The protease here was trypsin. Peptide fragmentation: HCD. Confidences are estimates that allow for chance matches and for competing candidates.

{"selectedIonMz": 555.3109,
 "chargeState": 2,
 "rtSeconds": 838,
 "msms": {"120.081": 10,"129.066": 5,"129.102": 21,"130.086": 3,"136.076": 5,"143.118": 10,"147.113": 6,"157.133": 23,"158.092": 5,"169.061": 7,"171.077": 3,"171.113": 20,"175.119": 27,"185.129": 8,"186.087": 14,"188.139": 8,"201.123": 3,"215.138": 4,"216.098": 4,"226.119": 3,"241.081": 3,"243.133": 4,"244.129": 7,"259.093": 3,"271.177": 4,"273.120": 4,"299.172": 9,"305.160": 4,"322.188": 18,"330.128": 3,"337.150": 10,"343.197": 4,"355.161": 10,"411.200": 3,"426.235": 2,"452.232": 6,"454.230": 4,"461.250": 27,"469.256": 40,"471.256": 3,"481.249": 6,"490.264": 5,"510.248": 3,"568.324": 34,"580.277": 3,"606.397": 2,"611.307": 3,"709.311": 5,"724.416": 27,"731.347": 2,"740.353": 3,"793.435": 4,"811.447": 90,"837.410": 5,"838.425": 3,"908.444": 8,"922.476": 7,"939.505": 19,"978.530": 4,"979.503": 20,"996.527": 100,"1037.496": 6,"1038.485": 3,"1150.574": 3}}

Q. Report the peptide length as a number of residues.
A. Number of residues: 10.

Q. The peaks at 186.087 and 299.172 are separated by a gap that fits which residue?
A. It works out to 113.085, which fits leucine or isoleucine (L/I) (residue mass 113.084).

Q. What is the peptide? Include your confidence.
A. QGLSPQRPAR [high, 98%]

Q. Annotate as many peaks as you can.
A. {"a2": 158.092, "b2-NH3": 169.061, "y1": 175.119, "b2": 186.087, "a3": 271.177, "b3": 299.172, "int LSPQ": 426.235, "b6": 611.307, "y6": 724.416, "y7-H2O": 793.435, "y7": 811.447}
Likely also present: ALEEALEAKEEFER, 3+, precursor 555.27. Ions: b2 185.129, y5 709.311, y6 837.410, y7 908.444, y9 1150.574